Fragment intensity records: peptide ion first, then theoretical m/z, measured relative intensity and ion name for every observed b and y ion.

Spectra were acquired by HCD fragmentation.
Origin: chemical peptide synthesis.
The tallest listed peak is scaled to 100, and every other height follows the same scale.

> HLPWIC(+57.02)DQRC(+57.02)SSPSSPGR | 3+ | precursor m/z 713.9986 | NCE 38
1) 175.119:11.0 <y1>
2) 251.150:68.0 <b2>
3) 329.193:10.0 <y3>
4) 416.225:4.0 <y4>
5) 600.310:11.0 <y6>
6) 609.786:50.0 <y11++>
7) 667.299:4.0 <y12++>
8) 687.342:6.0 <y7>
9) 747.315:8.0 <y13++>
10) 774.374:5.0 <y8>
11) 803.857:9.0 <y14++>
12) 896.896:10.0 <y15++>
13) 934.405:9.0 <y9>
14) 945.423:100.0 <y16++>
15) 1001.965:5.0 <y17++>
16) 1218.564:2.0 <y11>

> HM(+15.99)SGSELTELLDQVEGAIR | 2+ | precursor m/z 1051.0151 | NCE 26
1) 175.119:40.0 <y1>
2) 285.102:90.0 <b2>
3) 372.134:10.0 <b3>
4) 416.262:50.0 <y4>
5) 545.304:30.0 <y5>
6) 645.230:20.0 <b6>
7) 758.314:30.0 <b7>
8) 772.431:100.0 <y7>
9) 887.458:60.0 <y8>
10) 982.486:50.0 <y18++>
11) 988.404:10.0 <b9>
12) 1000.542:30.0 <y9>
13) 1101.488:30.0 <b10>
14) 1113.626:10.0 <y10>
15) 1214.572:30.0 <b11>
16) 1242.669:20.0 <y11>
17) 1329.599:40.0 <b12>
18) 1343.717:10.0 <y12>
19) 1456.801:10.0 <y13>
20) 1816.929:20.0 <y17>

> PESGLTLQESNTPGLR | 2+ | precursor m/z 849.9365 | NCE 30
1) 175.119:16.0 <y1>
2) 227.103:81.0 <b2>
3) 288.203:2.0 <y2>
4) 314.135:44.0 <b3>
5) 345.224:5.0 <y3>
6) 371.156:28.0 <b4>
7) 442.277:72.0 <y4>
8) 484.240:41.0 <b5>
9) 501.254:2.0 <y9++>
10) 543.325:19.0 <y5>
11) 585.288:26.0 <b6>
12) 608.320:2.0 <y11++>
13) 657.368:15.0 <y6>
14) 693.373:2.0 <y13++>
15) 698.372:15.0 <b7>
16) 736.889:4.0 <y14++>
17) 744.400:58.0 <y7>
18) 801.410:4.0 <y15++>
19) 826.430:12.0 <b8>
20) 873.442:73.0 <y8>
21) 955.473:8.0 <b9>
22) 1001.501:100.0 <y9>
23) 1042.505:2.0 <b10>
24) 1114.585:74.0 <y10>
25) 1156.548:2.0 <b11>
26) 1215.633:89.0 <y11>
27) 1257.596:5.0 <b12>
28) 1328.717:10.0 <y12>
29) 1385.738:15.0 <y13>
30) 1472.770:33.0 <y14>
31) 1601.813:5.0 <y15>

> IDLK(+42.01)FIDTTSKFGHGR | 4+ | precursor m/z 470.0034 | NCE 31
1) 175.119:3.0 <y1>
2) 229.118:30.0 <b2>
3) 232.140:12.0 <y2>
4) 287.148:3.0 <y5++>
5) 330.842:1.0 <y9+++>
6) 342.202:7.0 <b3>
7) 351.196:13.0 <y6++>
8) 369.199:11.0 <y3>
9) 394.712:26.0 <y7++>
10) 426.221:45.0 <y4>
11) 445.236:39.0 <y8++>
12) 495.759:56.0 <y9++>
13) 512.308:35.0 <b4>
14) 512.604:7.0 <y13+++>
15) 553.273:100.0 <y10++>
16) 573.289:86.0 <y5>
17) 609.815:27.0 <y11++>
18) 659.376:19.0 <b5>
19) 683.349:43.0 <y12++>
20) 701.384:18.0 <y6>
21) 768.402:16.0 <y13++>
22) 788.416:33.0 <y7>
23) 889.464:13.0 <y8>
24) 990.512:4.0 <y9>
25) 1105.538:8.0 <y10>
26) 1218.623:2.0 <y11>

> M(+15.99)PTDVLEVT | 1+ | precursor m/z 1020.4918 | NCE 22
1) 245.095:2.0 <b2>
2) 346.143:3.0 <b3>
3) 461.170:7.0 <b4>
4) 560.238:33.0 <b5>
5) 673.323:31.0 <b6>
6) 776.404:2.0 <y7>
7) 802.365:56.0 <b7>
8) 873.456:6.0 <y8>
9) 901.434:100.0 <b8>

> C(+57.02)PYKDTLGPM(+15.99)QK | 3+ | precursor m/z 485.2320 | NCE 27
1) 147.113:8.0 <y1>
2) 258.091:2.0 <b2>
3) 260.133:19.0 <y4++>
4) 275.171:5.0 <y2>
5) 288.644:22.0 <y5++>
6) 332.642:2.0 <b5++>
7) 345.186:6.0 <y6++>
8) 383.165:9.0 <b6++>
9) 421.154:7.0 <b3>
10) 422.207:7.0 <y3>
11) 439.707:10.0 <b7++>
12) 468.218:3.0 <b8++>
13) 516.745:1.0 <b9++>
14) 517.271:7.0 <y9++>
15) 519.260:38.0 <y4>
16) 549.249:5.0 <b4>
17) 576.281:100.0 <y5>
18) 598.803:11.0 <y10++>
19) 647.329:26.0 <y11++>
20) 664.276:7.0 <b5>
21) 689.365:12.0 <y6>
22) 765.324:15.0 <b6>
23) 790.413:2.0 <y7>
24) 878.408:5.0 <b7>
25) 905.440:5.0 <y8>
26) 935.429:2.0 <b8>

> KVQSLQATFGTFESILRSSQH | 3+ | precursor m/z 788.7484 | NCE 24
1) 156.077:100.0 <y1>
2) 681.344:9.1 <y12++>
3) 727.385:18.2 <y6>
4) 840.921:18.2 <y15++>
5) 904.950:18.2 <y16++>
6) 1005.008:27.3 <y18++>
7) 1056.543:9.1 <y9>
8) 1069.037:27.3 <y19++>
9) 1105.084:54.5 <b20++>
10) 1118.572:27.3 <y20++>

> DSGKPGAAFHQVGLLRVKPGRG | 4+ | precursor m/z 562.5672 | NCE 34
1) 203.066:3.2 <b2>
2) 386.215:11.8 <y4>
3) 388.183:3.2 <b4>
4) 472.956:15.1 <y13+++>
5) 484.733:4.3 <b10++>
6) 485.235:2.1 <b5>
7) 514.310:3.2 <y5>
8) 521.979:4.3 <y14+++>
9) 526.838:14.0 <y10++>
10) 545.658:4.3 <y15+++>
11) 548.762:3.2 <b11++>
12) 569.337:6.5 <y16+++>
13) 576.372:28.0 <y11++>
14) 588.344:18.3 <y17+++>
15) 613.378:3.2 <y6>
16) 620.695:100.0 <y18+++>
17) 621.351:41.9 <b18+++>
18) 640.401:47.3 <y12++>
19) 663.394:3.2 <y19+++>
20) 684.331:4.3 <b8>
21) 708.931:31.2 <y13++>
22) 782.465:16.1 <y14++>
23) 817.984:7.5 <y15++>
24) 831.400:6.5 <b9>
25) 853.502:4.3 <y16++>
26) 882.013:15.1 <y17++>
27) 930.539:5.4 <y18++>
28) 931.523:2.1 <b18++>

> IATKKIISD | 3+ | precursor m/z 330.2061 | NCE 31
1) 134.045:83.0 <y1>
2) 185.128:19.0 <b2>
3) 221.077:100.0 <y2>
4) 328.229:4.0 <b6++>
5) 334.161:5.0 <y3>
6) 352.221:7.0 <y6++>
7) 402.745:30.0 <y7++>
8) 414.271:6.0 <b4>
9) 438.263:34.0 <y8++>
10) 542.366:30.0 <b5>
11) 575.340:20.0 <y5>
12) 655.450:22.0 <b6>
13) 703.435:23.0 <y6>
14) 804.483:5.0 <y7>